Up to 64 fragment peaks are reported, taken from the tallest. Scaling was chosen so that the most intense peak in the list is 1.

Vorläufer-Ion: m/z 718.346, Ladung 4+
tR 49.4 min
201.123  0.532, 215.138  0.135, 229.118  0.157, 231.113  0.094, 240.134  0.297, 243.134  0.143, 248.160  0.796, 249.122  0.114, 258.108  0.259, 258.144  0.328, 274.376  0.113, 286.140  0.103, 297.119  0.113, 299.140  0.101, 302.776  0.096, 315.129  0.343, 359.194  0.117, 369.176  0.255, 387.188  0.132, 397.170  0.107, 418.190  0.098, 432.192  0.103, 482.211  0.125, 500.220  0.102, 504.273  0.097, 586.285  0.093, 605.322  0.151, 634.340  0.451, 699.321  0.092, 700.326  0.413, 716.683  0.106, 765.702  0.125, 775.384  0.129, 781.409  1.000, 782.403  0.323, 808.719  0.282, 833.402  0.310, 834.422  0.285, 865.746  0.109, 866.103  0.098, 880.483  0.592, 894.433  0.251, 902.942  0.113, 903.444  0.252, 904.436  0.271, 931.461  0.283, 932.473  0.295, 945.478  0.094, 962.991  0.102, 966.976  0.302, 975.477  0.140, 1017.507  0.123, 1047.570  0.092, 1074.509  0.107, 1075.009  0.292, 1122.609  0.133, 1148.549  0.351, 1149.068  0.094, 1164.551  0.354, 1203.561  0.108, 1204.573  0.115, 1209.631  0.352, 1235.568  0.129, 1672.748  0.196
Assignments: 248.160: y2+, 634.340: y6+, 781.409: y7+, 880.483: y8+, 903.444: y16++, 1075.009: y20++, 1148.549: y21++, 865.746: y24+++, 359.194: y3-H2O+, 894.433: y16-H2O++, 258.108: b3-H2O+, 315.129: b4-H2O+, 240.134: internal-SGI-H2O, 258.144: internal-SGI, 387.188: internal-SGIE
Possible identities:
  TSSGIEFNTAGHSNQESGK(cm)VFGSLETK | outside chance
Observed mass: 2869.355 Da

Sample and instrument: In terms of species, the sample is from Drosophila melanogaster. Recorded for this sample: material: flight muscle. Proteins were proteolysed with trypsin. Data were collected with HCD fragmentation on Q Exactive HF.